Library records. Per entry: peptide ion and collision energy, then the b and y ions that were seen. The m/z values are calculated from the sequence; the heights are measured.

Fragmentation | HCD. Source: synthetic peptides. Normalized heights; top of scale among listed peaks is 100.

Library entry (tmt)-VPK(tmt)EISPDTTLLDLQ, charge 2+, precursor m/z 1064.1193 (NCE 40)
147.076; 49 "y1"
260.160; 18 "y2"
329.239; 100 "b1"
426.291; 2 "b2"
605.384; 1 "b7(2+)"
662.897; 61 "b8(2+)"
713.421; 19 "b9(2+)"
763.945; 18 "b10(2+)"
783.549; 3 "b3"
820.487; 4 "b11(2+)"
912.592; 12 "b4"
934.543; 4 "b13(2+)"
1025.676; 6 "b5"
1112.708; 7 "b6"
1324.788; 3 "b8"

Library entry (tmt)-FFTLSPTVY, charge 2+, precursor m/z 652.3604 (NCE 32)
182.081; 7 "y1"
281.150; 7 "y2"
377.239; 3 "b1"
479.250; 6 "y4"
524.307; 6 "b2"
625.355; 20 "b3"
738.439; 51 "b4"
825.471; 100 "b5"
1023.571; 27 "b7"
1122.640; 2 "b8"

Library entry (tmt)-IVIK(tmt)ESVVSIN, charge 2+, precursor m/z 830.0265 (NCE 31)
133.061; 3 "y1"
246.145; 3 "y2"
333.177; 1 "y3"
343.254; 11 "b1"
432.245; 1 "y4"
442.323; 7 "b2"
521.357; 8 "b5(2+)"
555.407; 4 "b3"
564.873; 20 "b6(2+)"
614.407; 47 "b7(2+)"
663.942; 74 "b8(2+)"
707.458; 100 "b9(2+)"
764.000; 32 "b10(2+)"
912.665; 2 "b4"
1041.707; 3 "b5"
1104.646; 4 "y8"
1128.739; 4 "b6"
1217.730; 5 "y9"
1227.808; 7 "b7"
1316.799; 10 "y10"
1326.876; 7 "b8"
1413.908; 3 "b9"

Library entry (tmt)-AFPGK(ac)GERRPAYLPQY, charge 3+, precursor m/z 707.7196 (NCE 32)
182.081; 9 "y1"
301.207; 16 "b1"
310.140; 9 "y2"
407.193; 100 "y3"
448.276; 16 "b2"
520.277; 7 "y4"
557.814; 7 "b8(2+)"
582.320; 60 "y9(2+)"
602.350; 4 "b4"
635.865; 29 "b9(2+)"
684.391; 5 "b10(2+)"
719.909; 3 "b11(2+)"
801.441; 9 "b12(2+)"
851.430; 6 "y7"
857.983; 13 "b13(2+)"
910.976; 12 "y15(2+)"
958.520; 19 "b7"
970.539; 3 "b15(2+)"
1007.531; 4 "y8"